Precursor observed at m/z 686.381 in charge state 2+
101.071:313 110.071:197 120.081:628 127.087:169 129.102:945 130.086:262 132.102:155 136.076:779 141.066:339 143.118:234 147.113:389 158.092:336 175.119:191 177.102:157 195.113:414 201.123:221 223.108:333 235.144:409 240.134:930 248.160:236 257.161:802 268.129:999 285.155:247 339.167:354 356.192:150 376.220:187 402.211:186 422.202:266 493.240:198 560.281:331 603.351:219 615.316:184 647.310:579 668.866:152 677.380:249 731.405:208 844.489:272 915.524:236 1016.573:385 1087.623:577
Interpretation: [Carbamidomethyl]-QVATALQNLQTK
Estimated confidence: less likely
Not ruled out: none
Neutral mass: 1370.747 Da
What each peak is:
101.071: Imm-Q
129.102: y_1-H2O
130.086: y_1-NH3
147.113: y_1
158.092: a_1
248.160: y_2
257.161: a_2
268.129: b_2-NH3
285.155: b_2
339.167: b_3-NH3
356.192: b_3
376.220: y_3
603.351: y_5
677.380: precursor-H2O^2
731.405: y_6
844.489: y_7
915.524: y_8
1016.573: y_9

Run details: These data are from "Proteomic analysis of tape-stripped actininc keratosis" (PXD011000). The sample derives from Homo sapiens. The study evaluates tape stripping of the stratum corneum as a non-invasive way to profile the skin proteome in actinic keratosis. Tape strips from lesional and normal skin of five patients were analysed by label-free LC-MS/MS, each in two technical replicate injections. Recorded for this sample: material: skin stratum corneum (tape strip); clinical group: actinic keratosis lesion. Protease: trypsin. The instrument was Q Exactive, and the fragmentation method was HCD.